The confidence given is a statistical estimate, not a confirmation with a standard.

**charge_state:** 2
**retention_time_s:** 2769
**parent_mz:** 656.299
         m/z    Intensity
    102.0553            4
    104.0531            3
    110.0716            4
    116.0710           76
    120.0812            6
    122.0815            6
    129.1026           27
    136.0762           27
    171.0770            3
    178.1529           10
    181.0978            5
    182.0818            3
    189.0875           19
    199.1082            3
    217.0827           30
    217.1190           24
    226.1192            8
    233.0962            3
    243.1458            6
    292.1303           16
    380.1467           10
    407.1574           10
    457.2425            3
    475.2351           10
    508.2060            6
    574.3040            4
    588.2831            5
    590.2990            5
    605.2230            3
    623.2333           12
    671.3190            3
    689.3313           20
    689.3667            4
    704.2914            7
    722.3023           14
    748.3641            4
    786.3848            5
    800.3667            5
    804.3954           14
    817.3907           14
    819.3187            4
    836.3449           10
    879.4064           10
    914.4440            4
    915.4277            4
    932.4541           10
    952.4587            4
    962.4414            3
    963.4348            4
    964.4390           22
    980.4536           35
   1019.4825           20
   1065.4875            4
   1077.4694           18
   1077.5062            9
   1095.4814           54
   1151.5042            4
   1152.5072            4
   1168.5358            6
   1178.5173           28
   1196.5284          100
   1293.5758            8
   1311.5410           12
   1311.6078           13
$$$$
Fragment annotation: 116.0710 [y(1) +P] | 217.1190 [y(2) +T] | 590.2990 [y(5) +NKM] | 689.3667 [y(6) +V] | 804.3954 [y(7) +D] | 932.4541 [y(8) +Q] | 217.0827 [b(2) +SE] | 380.1467 [b(3) +Y] | 508.2060 [b(4) +Q] | 623.2333 [b(5) +D] | 722.3023 [b(6) +V] | 836.3449 [b(7) +N] | 964.4390 [b(8) +K] | 1095.4814 [b(9) +M] | 1196.5284 [b(10) +T] | 199.1082 [y(2)-H2O] | 786.3848 [y(7)-H2O] | 914.4440 [y(8)-H2O] | 915.4277 [y(8)-NH3] | 1077.5062 [y(9)-H2O] | 605.2230 [b(5)-H2O] | 704.2914 [b(6)-H2O] | 819.3187 [b(7)-NH3] | 1077.4694 [b(9)-H2O] | 1178.5173 [b(10)-H2O] | 189.0875 [a(2)] | 1168.5358 [a(10)] | 233.0962 [int(MT)] | 243.1458 [int(NK)] | 292.1303 [int(YQ)] | 407.1574 [int(YQD)] | 457.2425 [int(DVNK)] | 475.2351 [int(NKMT)] | 102.0553 [imm. E] | 104.0531 [imm. M] | 136.0762 [imm. Y]
Candidates:
1. SEYQDVNKMTP - 0.99
Mods: none | Formula: C55H86N14O21S | Intensity explained: 70% | Taxon: Homo sapiens | Residues whose order the peaks leave open: S1-E2

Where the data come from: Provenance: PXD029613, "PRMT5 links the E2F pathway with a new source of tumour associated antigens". Source organism: Homo sapiens. Conditions of this sample: strain: HCT116; material: colon cancer cells. Take into account that no protease digestion was applied to these peptides. Instrument used: Orbitrap Fusion Lumos.